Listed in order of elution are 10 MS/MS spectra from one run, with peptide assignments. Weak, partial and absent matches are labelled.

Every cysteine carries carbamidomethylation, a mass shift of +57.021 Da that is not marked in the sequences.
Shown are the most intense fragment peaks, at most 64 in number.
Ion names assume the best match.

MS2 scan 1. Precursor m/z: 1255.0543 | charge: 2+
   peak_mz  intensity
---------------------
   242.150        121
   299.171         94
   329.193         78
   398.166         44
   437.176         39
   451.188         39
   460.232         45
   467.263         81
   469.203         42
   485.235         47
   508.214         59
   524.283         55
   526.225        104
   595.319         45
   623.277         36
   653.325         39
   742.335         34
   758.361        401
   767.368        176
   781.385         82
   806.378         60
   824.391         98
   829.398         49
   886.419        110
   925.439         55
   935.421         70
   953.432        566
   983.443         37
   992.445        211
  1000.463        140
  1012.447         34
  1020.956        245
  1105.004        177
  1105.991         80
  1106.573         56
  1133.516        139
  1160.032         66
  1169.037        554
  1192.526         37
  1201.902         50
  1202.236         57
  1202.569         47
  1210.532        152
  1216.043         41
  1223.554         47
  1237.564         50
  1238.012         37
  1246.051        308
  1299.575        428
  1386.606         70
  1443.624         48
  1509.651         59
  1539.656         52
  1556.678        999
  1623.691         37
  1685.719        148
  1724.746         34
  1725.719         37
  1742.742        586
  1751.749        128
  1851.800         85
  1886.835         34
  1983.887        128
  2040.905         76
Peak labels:
mz,ion
329.193,y3 +GPR
460.232,y4 +M
758.361,y7 +P[Oxidation]GQ
829.398,y8 +A
886.419,y9 +G
1000.463,y10 +N
1299.575,y13 +P[Oxidation]GE
1386.606,y14 +S
1443.624,y15 +G
1556.678,y16 +P[Oxidation]
1685.719,y17 +E
1742.742,y18 +G
1983.887,y20 +P[Oxidation]K
992.445,y20 2+
2040.905,y21 +G
1020.956,y21 2+
1105.004,y23 2+ +PA
1133.516,y24 2+ +G
1169.037,y25 2+ +A
398.166,b5
469.203,b6 +A
526.225,b7 +G
767.368,b9 +P[Oxidation]K
824.391,b10 +G
953.432,b11 +E
1210.532,b14 +P[Oxidation]GS
1509.651,b17 +P[Oxidation]GE
1623.691,b18 +N
1751.749,b20 +GA
983.443,y10-NH3
1539.656,y16-NH3
1725.719,y18-NH3
1012.447,y21-NH3 2+
1160.032,y25-H2O 2+
508.214,b7-H2O
806.378,b10-H2O
935.421,b11-H2O
1192.526,b14-H2O
925.439,a11
1246.051,p-H2O 2+
242.150,internal P[Oxidation]K
299.171,internal GP[Oxidation]K
467.263,internal PAGP[Oxidation]K
524.283,internal PAGP[Oxidation]KG
Interpretation: GDAGPAGP[Oxidation]KGEP[Oxidation]GSP[Oxidation]GENGAP[Oxidation]GQMGPR
Est. probability: 0.75
Runners-up: something else 0.25

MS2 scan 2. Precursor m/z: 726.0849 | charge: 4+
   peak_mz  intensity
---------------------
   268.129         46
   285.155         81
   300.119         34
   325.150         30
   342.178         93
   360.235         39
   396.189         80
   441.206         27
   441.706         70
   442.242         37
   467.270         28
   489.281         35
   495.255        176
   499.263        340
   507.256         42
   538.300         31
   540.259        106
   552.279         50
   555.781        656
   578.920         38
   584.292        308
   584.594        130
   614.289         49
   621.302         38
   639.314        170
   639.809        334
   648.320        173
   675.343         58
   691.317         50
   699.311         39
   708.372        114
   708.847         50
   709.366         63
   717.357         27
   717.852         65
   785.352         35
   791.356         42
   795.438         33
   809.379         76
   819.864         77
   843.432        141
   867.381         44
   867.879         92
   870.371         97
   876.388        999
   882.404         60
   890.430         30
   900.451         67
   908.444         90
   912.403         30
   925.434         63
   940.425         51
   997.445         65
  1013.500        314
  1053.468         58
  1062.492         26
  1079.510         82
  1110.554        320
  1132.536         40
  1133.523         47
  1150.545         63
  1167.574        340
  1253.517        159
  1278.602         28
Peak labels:
mz,ion
442.242,y4
499.263,y5 +G
614.289,y6 +D
785.352,y8 +GN
882.404,y9 +P
441.706,y9 2+
1053.468,y11 +GN
691.317,y14 2+ +GRD
791.356,y16 2+ +EA
819.864,y17 2+ +G
876.388,y18 2+ +P[Oxidation]
584.594,y18 3+
940.425,y20 2+ +GA
997.445,y21 2+ +N
268.129,b3 +GPP[Oxidation]
325.150,b4 +G
396.189,b5 +A
495.255,b6 +V
552.279,b7 +G
639.314,b8 +S
809.379,b10 +P[Oxidation]G
908.444,b11 +V
1079.510,b13 +NG
1150.545,b14 +A
867.381,y18-H2O 2+
867.879,y18-NH3 2+
621.302,b8-H2O
890.430,b11-H2O
1062.492,b13-NH3
1132.536,b14-H2O
1133.523,b14-NH3
285.155,internal GAVG
300.119,internal P[Oxidation]GE
342.178,internal VNGA
441.206,internal P[Oxidation]GVNG
Interpretation: GPP[Oxidation]GAVGSP[Oxidation]GVNGAP[Oxidation]GEAGRDGNPGNDGPP[Oxidation]GR
Est. probability: 0.65
Runners-up: something else 0.35

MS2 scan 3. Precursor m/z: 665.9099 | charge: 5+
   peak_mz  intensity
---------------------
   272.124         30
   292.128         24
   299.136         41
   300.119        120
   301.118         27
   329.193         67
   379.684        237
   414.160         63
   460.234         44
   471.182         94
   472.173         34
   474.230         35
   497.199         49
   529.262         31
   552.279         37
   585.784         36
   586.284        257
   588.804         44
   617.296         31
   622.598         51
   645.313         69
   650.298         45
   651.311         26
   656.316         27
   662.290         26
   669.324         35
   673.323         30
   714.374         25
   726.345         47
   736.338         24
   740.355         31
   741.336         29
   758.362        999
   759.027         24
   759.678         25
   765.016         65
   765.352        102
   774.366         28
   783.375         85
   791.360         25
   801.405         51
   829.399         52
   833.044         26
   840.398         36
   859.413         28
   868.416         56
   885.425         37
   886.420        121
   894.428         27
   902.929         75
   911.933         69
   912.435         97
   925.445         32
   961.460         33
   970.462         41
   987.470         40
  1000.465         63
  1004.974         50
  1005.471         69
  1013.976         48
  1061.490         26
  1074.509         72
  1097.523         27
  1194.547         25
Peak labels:
mz,ion
329.193,y3 +GPR
460.234,y4 +M
645.313,y6 +GQ
758.362,y7 +P[Oxidation]
379.684,y7 2+
829.399,y8 +A
886.420,y9 +G
1000.465,y10 +N
292.128,b3 +GFS
1005.471,b11
651.311,b15 2+
885.425,b20 2+
970.462,b22 2+ +P[Oxidation]G
1013.976,b23 2+ +S
833.044,b28 3+
741.336,y7-NH3
961.460,b22-H2O 2+
1004.974,b23-H2O 2+
1061.490,b24-H2O 2+
299.136,internal P[Oxidation]GQ
300.119,internal GEP[Oxidation]
414.160,internal P[Oxidation]GEN
471.182,internal P[Oxidation]GENG
Interpretation: GFSGLDGAKGDAGPAGPKGEP[Oxidation]GSP[Oxidation]GENGAP[Oxidation]GQMGPR
Est. probability: 0.40
Runners-up: something else 0.60

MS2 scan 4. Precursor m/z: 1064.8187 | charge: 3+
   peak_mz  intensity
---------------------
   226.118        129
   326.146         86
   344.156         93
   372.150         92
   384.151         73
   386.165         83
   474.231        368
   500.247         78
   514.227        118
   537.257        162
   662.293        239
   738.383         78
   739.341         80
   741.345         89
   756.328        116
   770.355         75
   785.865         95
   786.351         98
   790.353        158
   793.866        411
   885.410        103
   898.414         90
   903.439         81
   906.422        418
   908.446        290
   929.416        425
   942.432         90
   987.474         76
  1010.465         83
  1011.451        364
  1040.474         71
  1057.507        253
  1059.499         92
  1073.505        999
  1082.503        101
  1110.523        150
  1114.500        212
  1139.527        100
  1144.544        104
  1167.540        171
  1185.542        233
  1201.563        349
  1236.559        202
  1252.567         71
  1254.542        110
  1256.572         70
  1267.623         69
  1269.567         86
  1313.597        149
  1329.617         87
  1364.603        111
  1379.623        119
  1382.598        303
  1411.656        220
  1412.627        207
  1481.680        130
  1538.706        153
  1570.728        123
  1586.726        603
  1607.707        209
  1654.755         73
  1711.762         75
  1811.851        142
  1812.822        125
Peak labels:
mz,ion
474.231,y4
662.293,y6 +GM
790.353,y7 +Q
903.439,y8 +L
1073.505,y10 +P[Oxidation]G
537.257,y10 2+
1144.544,y11 +A
1201.563,y12 +G
1329.617,y13 +Q
1586.726,y16 +P[Oxidation]GS
793.866,y16 2+
1811.851,y19 +PGA
906.422,y19 2+
1411.656,y31 2+
1010.465,b12
344.156,y3-NH3
226.118,internal GAP
384.151,internal PGND
386.165,internal P[Oxidation]GSQ
514.227,internal P[Oxidation]GSQGA
Interpretation: GANGAPGNDGAKGDAGAPGAP[Oxidation]GSQGAP[Oxidation]GLQGMP[Oxidation]GER
Est. probability: 0.35
Runners-up: something else 0.65

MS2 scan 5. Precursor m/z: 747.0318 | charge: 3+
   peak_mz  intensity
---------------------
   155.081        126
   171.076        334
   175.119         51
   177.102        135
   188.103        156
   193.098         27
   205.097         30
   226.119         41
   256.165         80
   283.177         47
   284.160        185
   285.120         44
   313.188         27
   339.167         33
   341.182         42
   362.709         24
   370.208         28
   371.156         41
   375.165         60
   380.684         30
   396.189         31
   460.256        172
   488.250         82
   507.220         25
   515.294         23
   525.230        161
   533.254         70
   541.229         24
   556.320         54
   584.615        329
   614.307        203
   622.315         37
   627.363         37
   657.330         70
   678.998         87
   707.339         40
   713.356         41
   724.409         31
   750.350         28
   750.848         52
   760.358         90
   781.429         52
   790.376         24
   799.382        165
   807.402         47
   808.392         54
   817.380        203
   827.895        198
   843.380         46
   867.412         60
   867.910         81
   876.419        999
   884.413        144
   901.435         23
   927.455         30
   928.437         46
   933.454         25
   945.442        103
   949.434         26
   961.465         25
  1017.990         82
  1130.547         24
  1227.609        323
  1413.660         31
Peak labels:
mz,ion
175.119,y1 +R
760.358,y8
380.684,y8 2+
817.380,y9 +G
945.442,y10 +Q
1130.547,y12 +GK
1227.609,y13 +P
614.307,y13 2+
1413.660,y15 +GE
707.339,y15 2+
750.848,y16 2+ +S
799.382,y17 2+ +P
827.895,y18 2+ +G
876.419,y19 2+ +P
961.465,y21 2+ +GL
1017.990,y22 2+ +P[Oxidation]
678.998,y22 3+
205.097,b2 +GF
375.165,b4 +P[Oxidation]G
488.250,b5 +L
790.376,y17-H2O 2+
867.412,y19-H2O 2+
867.910,y19-NH3 2+
808.392,b9-H2O
177.102,a2
460.256,a5
155.081,internal PG
171.076,internal P[Oxidation]G
283.177,internal PGK
284.160,internal P[Oxidation]GL
339.167,internal PGPS
371.156,internal PSGE
396.189,internal PGPSG
525.230,internal PGPSGE
Interpretation: GFP[Oxidation]GLPGPSGEPGKQGPSGASGER
Est. probability: 0.90
Runners-up: none in contention
Mods: oxidation on P3

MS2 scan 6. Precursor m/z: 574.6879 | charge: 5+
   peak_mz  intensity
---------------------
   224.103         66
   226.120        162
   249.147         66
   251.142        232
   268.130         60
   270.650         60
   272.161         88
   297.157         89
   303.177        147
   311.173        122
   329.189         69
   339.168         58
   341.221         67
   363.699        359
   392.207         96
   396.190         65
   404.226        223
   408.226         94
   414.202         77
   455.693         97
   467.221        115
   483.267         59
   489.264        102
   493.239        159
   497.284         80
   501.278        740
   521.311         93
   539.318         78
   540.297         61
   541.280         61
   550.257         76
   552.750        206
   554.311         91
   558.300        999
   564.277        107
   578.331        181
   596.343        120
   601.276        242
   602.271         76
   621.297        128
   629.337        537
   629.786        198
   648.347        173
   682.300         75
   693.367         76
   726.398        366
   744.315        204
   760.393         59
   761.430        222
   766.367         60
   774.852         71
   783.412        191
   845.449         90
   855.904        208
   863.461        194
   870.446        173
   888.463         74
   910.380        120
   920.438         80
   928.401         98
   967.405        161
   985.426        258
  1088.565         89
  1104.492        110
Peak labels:
mz,ion
303.177,y3 +GAR
404.226,y4 +T
501.278,y5 +P
251.142,y5 2+
558.300,y6 +G
629.337,y7 +A
726.398,y8 +P
363.699,y8 2+
783.412,y9 +G
392.207,y9 2+
870.446,y10 +S
855.904,y19 2+
272.161,b3 +GLT
539.318,b6 +GPI
596.343,b7 +G
863.461,b10 +PP[Oxidation]G
1088.565,b13 +PAG
483.267,y5-H2O
540.297,y6-H2O
541.280,y6-NH3
270.650,y6-H2O 2+
311.173,b4-H2O
408.226,b5-H2O
521.311,b6-H2O
578.331,b7-H2O
845.449,b10-H2O
226.120,internal GPA
268.130,internal GPP[Oxidation]
297.157,internal PAGA
339.168,internal P[Oxidation]GPA
396.190,internal P[Oxidation]GPAG
493.239,internal PP[Oxidation]GPAG
Interpretation: GLTGPIGPP[Oxidation]GPAGAP[Oxidation]GDKGESGPSGPAGPTGAR
Est. probability: 0.30
Runners-up: GLTGPIGPP[Oxidation]GPAGAPGDKGESGP[Oxidation]SGPAGPTGAR 0.05; something else 0.65
Same sequence; the site is what is uncertain.

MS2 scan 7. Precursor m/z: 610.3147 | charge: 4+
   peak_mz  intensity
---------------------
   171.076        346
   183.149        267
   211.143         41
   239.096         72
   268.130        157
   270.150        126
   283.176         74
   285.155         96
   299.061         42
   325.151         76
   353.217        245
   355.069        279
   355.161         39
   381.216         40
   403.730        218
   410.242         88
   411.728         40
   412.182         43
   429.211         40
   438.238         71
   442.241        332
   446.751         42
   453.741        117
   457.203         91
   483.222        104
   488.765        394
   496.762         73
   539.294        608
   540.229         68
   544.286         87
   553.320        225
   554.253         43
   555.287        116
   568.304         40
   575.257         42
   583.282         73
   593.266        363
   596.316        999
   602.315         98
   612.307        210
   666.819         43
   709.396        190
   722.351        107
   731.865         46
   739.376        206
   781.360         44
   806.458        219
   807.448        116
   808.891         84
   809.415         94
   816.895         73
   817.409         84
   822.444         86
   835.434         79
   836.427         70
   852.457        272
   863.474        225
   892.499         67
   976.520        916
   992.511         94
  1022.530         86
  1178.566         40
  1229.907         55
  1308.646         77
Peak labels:
mz,ion
442.241,y4
539.294,y5 +P
270.150,y5 2+
596.316,y6 +G
709.396,y7 +I
806.458,y8 +P
403.730,y8 2+
863.474,y9 +G
976.520,y10 +P[Oxidation]
488.765,y10 2+
268.130,b3 +GPP[Oxidation]
325.151,b4 +G
412.182,b5 +S
483.222,b6 +A
731.865,b17 2+
816.895,b19 2+ +P[Oxidation]G
593.266,b8-H2O
666.819,b16-NH3 2+
171.076,internal P[Oxidation]G
183.149,internal PI-CO
211.143,internal PI
283.176,internal PGK
285.155,internal GLN
355.161,internal PP[Oxidation]GS
381.216,internal LP[Oxidation]GP
438.238,internal P[Oxidation]GPIG
457.203,internal P[Oxidation]GSAGA
Interpretation: GPP[Oxidation]GSAGAPGKDGLNGLP[Oxidation]GPIGPP[Oxidation]GPR
Est. probability: 0.45
Runners-up: GP[Oxidation]PGSAGAPGKDGLNGLP[Oxidation]GPIGPP[Oxidation]GPR 0.25; something else 0.30
Same sequence; the site is what is uncertain.

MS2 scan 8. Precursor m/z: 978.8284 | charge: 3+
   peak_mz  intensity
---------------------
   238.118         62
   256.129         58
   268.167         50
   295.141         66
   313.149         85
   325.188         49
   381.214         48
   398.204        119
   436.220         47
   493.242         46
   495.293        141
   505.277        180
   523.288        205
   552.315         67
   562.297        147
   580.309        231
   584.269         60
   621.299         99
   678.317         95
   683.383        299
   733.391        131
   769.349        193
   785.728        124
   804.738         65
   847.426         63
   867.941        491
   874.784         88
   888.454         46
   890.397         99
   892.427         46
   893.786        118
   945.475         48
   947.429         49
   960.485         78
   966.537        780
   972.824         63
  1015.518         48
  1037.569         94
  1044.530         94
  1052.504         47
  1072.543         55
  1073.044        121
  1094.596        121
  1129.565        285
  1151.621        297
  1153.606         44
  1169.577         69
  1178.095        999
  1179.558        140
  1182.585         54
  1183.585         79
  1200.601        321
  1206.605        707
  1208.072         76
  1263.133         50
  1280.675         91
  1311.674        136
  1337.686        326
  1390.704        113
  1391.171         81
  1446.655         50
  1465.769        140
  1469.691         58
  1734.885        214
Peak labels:
mz,ion
683.383,y7
966.537,y10 +P[Oxidation]GL
1037.569,y11 +A
1094.596,y12 +G
1151.621,y13 +G
1280.675,y14 +E
1337.686,y15 +G
1465.769,y16 +K
733.391,y16 2+
1734.885,y19 +PGD
867.941,y19 2+
960.485,y21 2+ +GQ
1044.530,y23 2+ +PA
1073.044,y24 2+ +G
1129.565,y25 2+ +P[Oxidation]
1178.095,y26 2+ +P
1206.605,y27 2+ +G
1263.133,y28 2+ +I
1311.674,y29 2+ +P
893.786,y30 3+ +G
1390.704,y31 2+ +T
256.129,b3 +GPT
313.149,b4 +G
523.288,b6 +PI
580.309,b7 +G
847.426,b10 +PP[Oxidation]G
1015.518,b12 +PA
1072.543,b13 +G
1200.601,b14 +Q
1469.691,b17 +PGD
892.427,b20 2+ +KGE
1169.577,y26-NH3 2+
238.118,b3-H2O
295.141,b4-H2O
505.277,b6-H2O
562.297,b7-H2O
1182.585,b14-H2O
1183.585,b14-NH3
495.293,a6
552.315,a7
972.824,p-H2O 3+
268.167,internal GPI
325.188,internal GPIG
381.214,internal IGPP[Oxidation]
398.204,internal PGDK
436.220,internal PP[Oxidation]GPA
493.242,internal PP[Oxidation]GPAG
584.269,internal PGDKGE
Interpretation: GPTGPIGPP[Oxidation]GPAGQPGDKGEGGAP[Oxidation]GLP[Oxidation]GIAGPR
Est. probability: 0.70
Runners-up: something else 0.30

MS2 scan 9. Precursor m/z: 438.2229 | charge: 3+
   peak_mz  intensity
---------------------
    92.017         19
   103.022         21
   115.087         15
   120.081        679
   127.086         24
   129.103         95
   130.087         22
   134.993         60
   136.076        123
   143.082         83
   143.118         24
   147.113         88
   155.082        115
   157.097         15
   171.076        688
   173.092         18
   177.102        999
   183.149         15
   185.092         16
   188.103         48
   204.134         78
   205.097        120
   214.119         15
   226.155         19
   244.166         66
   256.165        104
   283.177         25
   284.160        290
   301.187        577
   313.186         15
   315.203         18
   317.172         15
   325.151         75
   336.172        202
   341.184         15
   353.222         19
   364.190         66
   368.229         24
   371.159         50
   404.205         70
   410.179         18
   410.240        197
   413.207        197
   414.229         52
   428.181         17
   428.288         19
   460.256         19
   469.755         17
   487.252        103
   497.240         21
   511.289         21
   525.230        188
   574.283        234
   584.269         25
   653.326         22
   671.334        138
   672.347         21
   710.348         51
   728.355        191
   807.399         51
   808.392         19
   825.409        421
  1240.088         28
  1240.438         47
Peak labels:
mz,ion
147.113,y1 +K
204.134,y2 +G
301.187,y3 +P
487.252,y5 +GE
574.283,y6 +S
671.334,y7 +P
336.172,y7 2+
728.355,y8 +G
825.409,y9 +P
413.207,y9 2+
469.755,y10 2+ +L
205.097,b2 +GF
129.103,y1-H2O
130.087,y1-NH3
283.177,y3-H2O
284.160,y3-NH3
653.326,y7-H2O
710.348,y8-H2O
807.399,y9-H2O
404.205,y9-H2O 2+
808.392,b9-H2O
177.102,a2
127.086,internal PG-CO
143.082,internal P[Oxidation]G-CO
155.082,internal PG
157.097,internal PS-CO
171.076,internal P[Oxidation]G
185.092,internal PS
525.230,internal PGPSGE
120.081,imm. F
Interpretation: GFP[Oxidation]GLPGPSGEPGK
Est. probability: 0.70
Runners-up: something else 0.30

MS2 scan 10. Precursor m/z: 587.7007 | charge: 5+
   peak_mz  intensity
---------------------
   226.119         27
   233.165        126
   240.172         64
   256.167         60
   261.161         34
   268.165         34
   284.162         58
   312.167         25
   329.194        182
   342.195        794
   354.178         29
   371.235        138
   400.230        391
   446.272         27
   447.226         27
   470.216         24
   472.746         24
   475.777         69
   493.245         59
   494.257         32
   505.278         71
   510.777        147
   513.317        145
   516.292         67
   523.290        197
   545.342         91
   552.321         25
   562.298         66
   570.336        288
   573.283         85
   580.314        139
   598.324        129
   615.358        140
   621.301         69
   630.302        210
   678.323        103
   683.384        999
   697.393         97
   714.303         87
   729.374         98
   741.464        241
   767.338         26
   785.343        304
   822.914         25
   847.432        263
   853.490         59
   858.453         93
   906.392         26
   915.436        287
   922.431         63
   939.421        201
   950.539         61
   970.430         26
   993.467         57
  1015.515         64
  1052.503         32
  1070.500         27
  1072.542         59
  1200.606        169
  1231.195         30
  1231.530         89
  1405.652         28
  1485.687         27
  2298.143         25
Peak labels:
mz,ion
329.194,y3 +GPR
400.230,y4 +A
513.317,y5 +I
570.336,y6 +G
683.384,y7 +P[Oxidation]
342.195,y7 2+
853.490,y9 +GL
950.539,y10 +P
475.777,y10 2+
523.290,b6
580.314,b7 +G
847.432,b10 +PP[Oxidation]G
1015.515,b12 +PA
1072.542,b13 +G
1200.606,b14 +Q
1485.687,b17 +P[Oxidation]GD
312.167,y3-NH3
505.278,b6-H2O
562.298,b7-H2O
226.119,internal GPA
268.165,internal GPI
284.162,internal GLP[Oxidation]
354.178,internal PAGQ
493.245,internal PP[Oxidation]GPAG
Interpretation: GPTGPIGPP[Oxidation]GPAGQP[Oxidation]GDKGEGGAPGLP[Oxidation]GIAGPR
Est. probability: 0.35
Runners-up: something else 0.65

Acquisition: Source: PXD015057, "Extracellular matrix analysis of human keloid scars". Species: Homo sapiens. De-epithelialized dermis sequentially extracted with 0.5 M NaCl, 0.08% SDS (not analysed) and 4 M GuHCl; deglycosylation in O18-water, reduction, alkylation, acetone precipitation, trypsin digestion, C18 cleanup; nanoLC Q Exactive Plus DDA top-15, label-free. Proteins were cut into peptides with trypsin.